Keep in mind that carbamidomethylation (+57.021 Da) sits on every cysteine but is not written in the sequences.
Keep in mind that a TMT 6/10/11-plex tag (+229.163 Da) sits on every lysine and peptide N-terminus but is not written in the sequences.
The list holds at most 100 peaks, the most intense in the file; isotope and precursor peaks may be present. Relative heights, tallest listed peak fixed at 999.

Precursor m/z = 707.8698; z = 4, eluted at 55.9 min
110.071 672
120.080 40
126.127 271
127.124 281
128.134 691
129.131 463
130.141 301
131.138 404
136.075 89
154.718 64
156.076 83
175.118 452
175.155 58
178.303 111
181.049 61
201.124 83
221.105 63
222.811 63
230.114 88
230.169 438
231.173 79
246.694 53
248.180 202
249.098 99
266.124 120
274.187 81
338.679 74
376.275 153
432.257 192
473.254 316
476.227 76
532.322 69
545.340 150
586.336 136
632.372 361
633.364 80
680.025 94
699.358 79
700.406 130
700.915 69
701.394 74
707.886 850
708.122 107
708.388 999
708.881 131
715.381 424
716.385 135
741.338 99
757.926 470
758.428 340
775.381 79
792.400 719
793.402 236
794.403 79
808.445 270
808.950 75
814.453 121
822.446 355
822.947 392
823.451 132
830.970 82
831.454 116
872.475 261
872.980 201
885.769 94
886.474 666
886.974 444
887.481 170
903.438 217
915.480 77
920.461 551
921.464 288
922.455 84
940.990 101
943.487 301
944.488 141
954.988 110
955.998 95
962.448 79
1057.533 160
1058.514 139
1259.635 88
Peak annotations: 175.118 y1+ +R | 432.257 y4+ +GSL | 545.340 y5+ +L | 632.372 y6+ +S | 792.400 y7+ +C | 920.461 y8+ +Q | 473.254 b2+ +QD | 586.336 b3+ +L | 715.381 b4+ +E | 814.453 b5+ +V | 943.487 b6+ +E | 700.406 b8++ +VK | 757.926 b9++ +D | 822.446 b10++ +E | 886.474 b11++ +Q | 775.381 y7-NH3+ | 903.438 y8-NH3+ | 201.124 int(SL) | 266.124 int(QH) | 110.071 immonium H | 230.169 cleaved tag | 126.127 reporter | 127.124 reporter | 128.134 reporter | 129.131 reporter | 130.141 reporter | 131.138 reporter | 231.173 cleaved tag isotope | 716.385 b4+ isotope | 758.428 b9++ isotope | 793.402 y7+ isotope | 794.403 y7+ 2nd isotope | 822.947 b10++ isotope | 823.451 b10++ 2nd isotope | 886.974 b11++ isotope | 887.481 b11++ 2nd isotope | 921.464 y8+ isotope | 944.488 b6+ isotope
Top candidate: QDLEVEVKDEQHQCSLGSLR
Confidence: confident
Mods: only the fixed ones; Formula: C113[13C]8H200N32[15N]2O41S; Calculated mass: 2827.4540 Da; Bond coverage: 15 of 19; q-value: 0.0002; Taxon: Mus musculus; Order taken from the database: Q1-D2, V7-K8, G17-L19

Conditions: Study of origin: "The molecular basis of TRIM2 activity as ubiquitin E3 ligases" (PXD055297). Species in the dataset: Homo sapiens and Mus musculus. Conditions of this sample: method: TMT isobaric labelling, high pH reversed-phase fractionation, nanoLC-MS/MS DDA; fraction: fraction 7. Proteolysis: trypsin. Fragment ions were generated by HCD.